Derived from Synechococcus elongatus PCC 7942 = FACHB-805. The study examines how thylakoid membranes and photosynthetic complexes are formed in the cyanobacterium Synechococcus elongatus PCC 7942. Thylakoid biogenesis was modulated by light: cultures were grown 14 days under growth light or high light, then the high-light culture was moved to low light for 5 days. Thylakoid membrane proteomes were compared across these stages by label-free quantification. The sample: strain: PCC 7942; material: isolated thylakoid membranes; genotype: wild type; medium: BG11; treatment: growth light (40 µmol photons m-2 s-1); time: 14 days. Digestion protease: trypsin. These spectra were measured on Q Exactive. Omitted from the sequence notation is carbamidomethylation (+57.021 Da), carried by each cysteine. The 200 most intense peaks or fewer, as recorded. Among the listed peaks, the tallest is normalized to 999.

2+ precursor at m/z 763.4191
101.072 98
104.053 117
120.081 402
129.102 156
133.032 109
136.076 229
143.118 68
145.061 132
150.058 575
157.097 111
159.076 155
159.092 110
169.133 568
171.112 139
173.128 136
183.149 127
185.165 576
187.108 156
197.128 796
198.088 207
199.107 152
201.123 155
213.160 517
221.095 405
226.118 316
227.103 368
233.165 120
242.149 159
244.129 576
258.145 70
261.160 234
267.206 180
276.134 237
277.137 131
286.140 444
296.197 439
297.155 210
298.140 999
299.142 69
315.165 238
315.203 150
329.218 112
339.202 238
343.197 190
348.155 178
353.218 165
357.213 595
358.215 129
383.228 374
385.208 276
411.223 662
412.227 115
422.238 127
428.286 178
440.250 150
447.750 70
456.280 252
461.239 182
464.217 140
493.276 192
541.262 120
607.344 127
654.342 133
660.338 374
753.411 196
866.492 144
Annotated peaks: 150.058 y1 | 221.095 y2 | 464.217 y5 | 660.338 y7 | 213.160 b2 | 357.213 b4 | 456.280 b5 | 753.411 b8 | 866.492 b9 | 339.202 b4-18 | 185.165 a2 | 329.218 a4 | 428.286 a5 | 226.118 internal-VSG-18 | 244.129 internal-VSG | 296.197 internal-PVV | 298.140 internal-PEA | 315.165 internal-VGSA | 343.197 internal-VSGV | 353.218 internal-PVVG | 411.223 internal-PEAI | 440.250 internal-PVVGS | 607.344 internal-PEAIPV | 104.053 immonium M | 299.142 internal-PEA iso1 | 358.215 b4 iso1 | 412.227 internal-PEAI iso1
Top candidate: IVSGVPEAIPVVGSAM (near certain, 99%)
Modifications: none; Calculated monoisotopic mass: 1524.8222 Da; Precursor error: +1.0 ppm; Matched intensity: 52%; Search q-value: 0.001; Source protein: Cytochrome b6 (petB, Q54711); Position in protein: 150-165; Precursor neutral mass: 1524.824 Da; Cleavage: one end was not made by the enzyme